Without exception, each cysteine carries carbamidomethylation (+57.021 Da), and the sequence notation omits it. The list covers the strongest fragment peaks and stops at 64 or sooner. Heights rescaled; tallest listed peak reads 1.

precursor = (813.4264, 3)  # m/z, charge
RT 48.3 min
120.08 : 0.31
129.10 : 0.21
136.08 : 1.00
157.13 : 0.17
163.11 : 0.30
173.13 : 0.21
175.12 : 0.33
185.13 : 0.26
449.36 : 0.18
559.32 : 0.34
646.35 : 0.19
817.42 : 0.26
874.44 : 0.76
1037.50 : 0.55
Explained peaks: 136.08 immonium Y; 157.13 a2; 175.12 y1; 185.13 b2; 559.32 y5; 646.35 y6; 817.42 y8; 874.44 y9; 1037.50 y10
Interpretation: IAYELSLQEALAVYGGNSPSSLR (confidence 90%)
Chemical formula: C108H172N28O36
Calculated monoisotopic mass: 2437.2489 Da
Cleavages seen: 7 of 22
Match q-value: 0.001
Protein match: Amine oxidase (G6PC1, F7DLT3)

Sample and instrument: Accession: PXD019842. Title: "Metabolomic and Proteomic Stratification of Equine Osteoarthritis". The biological source of the sample is Equus caballus. Sample conditions: material: synovial fluid; extract: native (no depletion). The enzyme used for digestion was trypsin. The instrument used was Q Exactive.